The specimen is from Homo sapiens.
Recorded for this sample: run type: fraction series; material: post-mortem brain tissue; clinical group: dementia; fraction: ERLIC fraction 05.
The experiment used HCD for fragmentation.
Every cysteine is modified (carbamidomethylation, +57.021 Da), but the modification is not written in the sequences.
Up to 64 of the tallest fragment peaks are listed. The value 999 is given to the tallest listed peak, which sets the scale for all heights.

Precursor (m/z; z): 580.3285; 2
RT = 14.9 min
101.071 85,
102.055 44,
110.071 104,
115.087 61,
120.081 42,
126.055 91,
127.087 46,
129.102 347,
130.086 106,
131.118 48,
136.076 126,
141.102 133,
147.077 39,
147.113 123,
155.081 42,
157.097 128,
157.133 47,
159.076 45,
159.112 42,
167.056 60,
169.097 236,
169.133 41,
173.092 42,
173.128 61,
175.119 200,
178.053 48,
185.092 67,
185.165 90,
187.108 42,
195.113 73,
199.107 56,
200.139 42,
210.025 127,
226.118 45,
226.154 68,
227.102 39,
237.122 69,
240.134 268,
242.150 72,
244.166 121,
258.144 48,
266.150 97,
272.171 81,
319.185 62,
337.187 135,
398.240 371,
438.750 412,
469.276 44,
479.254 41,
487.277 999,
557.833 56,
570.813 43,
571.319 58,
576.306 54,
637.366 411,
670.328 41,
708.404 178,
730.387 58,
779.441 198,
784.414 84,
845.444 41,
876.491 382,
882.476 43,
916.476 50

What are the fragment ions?
127.087: int(PG-CO)
129.102: y1-H2O
130.086: y1-NH3
147.113: y1
155.081: int(PG)
157.097: int(SP-CO)
159.112: a2
169.097: b2-H2O
185.092: int(SP)
187.108: b2
195.113: int(PP)
226.118: int(APG)
226.154: y2-H2O
240.134: int(PAA)
244.166: y2
266.150: b3-H2O
319.185: y7++
337.187: int(PPAA)
398.240: y4
438.750: y10++
469.276: y5
487.277: y11++
571.319: prec-H2O++
637.366: y7
708.404: y8
779.441: y9
876.491: y10

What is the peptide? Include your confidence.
{"VSPPAAPAAPGPK": 0.99}

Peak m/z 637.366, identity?
m/z 637.366 is due to y7, that is, the last 7 residues (PAAPGPK), charge 1+.